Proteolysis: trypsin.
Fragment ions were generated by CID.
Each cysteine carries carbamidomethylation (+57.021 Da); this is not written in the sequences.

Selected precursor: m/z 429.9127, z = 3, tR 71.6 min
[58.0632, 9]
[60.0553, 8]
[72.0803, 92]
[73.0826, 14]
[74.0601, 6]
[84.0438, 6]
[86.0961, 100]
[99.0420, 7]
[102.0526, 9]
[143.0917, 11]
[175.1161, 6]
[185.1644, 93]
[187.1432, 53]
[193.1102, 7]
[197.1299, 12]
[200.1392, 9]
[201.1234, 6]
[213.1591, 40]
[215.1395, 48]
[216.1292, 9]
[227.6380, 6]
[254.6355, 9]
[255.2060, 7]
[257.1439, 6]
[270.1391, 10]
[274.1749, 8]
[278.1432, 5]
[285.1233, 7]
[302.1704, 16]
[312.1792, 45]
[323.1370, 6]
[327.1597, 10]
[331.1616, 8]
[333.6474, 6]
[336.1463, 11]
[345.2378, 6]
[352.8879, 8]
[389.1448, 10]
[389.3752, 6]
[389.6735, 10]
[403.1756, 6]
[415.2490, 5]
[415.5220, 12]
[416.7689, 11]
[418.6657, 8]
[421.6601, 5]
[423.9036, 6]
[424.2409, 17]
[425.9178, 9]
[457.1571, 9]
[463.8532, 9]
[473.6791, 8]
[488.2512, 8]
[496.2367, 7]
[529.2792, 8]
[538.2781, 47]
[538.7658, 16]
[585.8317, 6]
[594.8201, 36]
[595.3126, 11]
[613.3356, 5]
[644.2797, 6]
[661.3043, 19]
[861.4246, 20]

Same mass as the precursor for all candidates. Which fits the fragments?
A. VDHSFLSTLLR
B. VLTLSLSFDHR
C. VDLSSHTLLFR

Option B. Ion matches (b and y): 2 for A, 8 for B and 2 for C.

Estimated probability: 0.90
Peak labels:
- V immonium, 72.08
- V immonium 13C, 73.08
- T immonium, 74.06
- L/I immonium, 86.10
- y1+, 175.12
- a2+, 185.16
- int LT-CO, 187.14
- int LT-H2O, 197.13
- int LS, 201.12
- b2+, 213.16
- int LT, 215.14
- int TLS, 302.17
- y2+, 312.18
- y5++, 331.16
- precursor-H2O+++, 423.90
- y9-H2O++, 529.28
- y9++, 538.28
- y10++, 594.82
- y5-NH3+, 644.28
- y5+, 661.30
- y7+, 861.42